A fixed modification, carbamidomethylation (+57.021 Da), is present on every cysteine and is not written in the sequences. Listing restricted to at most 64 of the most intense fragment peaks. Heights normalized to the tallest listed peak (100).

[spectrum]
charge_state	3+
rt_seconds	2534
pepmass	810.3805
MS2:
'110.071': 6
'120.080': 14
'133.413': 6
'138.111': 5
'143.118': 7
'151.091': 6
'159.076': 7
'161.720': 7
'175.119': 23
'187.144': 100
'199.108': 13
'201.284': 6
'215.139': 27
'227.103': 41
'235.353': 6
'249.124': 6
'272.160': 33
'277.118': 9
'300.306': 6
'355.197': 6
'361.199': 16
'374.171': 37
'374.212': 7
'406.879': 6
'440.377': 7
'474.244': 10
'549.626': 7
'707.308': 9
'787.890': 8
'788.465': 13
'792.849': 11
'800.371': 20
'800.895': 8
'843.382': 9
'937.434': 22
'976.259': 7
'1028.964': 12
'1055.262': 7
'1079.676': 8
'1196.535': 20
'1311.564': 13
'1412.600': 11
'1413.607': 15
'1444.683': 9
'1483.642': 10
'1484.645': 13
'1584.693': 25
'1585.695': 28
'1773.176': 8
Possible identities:
- TLGTPEFVTATDCVHYFEWR, confident, 99%
Mods: only the fixed ones
Molecular formula: C111H157N27O33S
Residues the ladder does not order: T1-L2, P5-V8, C13-V14, Y16-E18
Labelled peaks: y(1) at 175.119 | y(2) at 361.199 | y(5) at 800.371 | y(6) at 937.434 | y(8) at 1196.535 | y(9) at 1311.564 | y(10) at 1412.600 | y(11) at 1483.642 | y(12) at 1584.693 | y(12)^2+ at 792.849 | y(16)^2+ at 1028.964 | b(2) at 215.139 | b(3) at 272.160 | b(4)-H2O at 355.197 | a(2) at 187.144 | int GT at 159.076 | int TP at 199.108 | int PE at 227.103 | int EF-CO at 249.124 | int EF at 277.118 | int PEF at 374.171 | immonium H at 110.071 | immonium F at 120.080 | y(10) isotope at 1413.607 | y(11) isotope at 1484.645 | y(12) isotope at 1585.695

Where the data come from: The peptides result from digestion with trypsin. The instrument used was Q Exactive.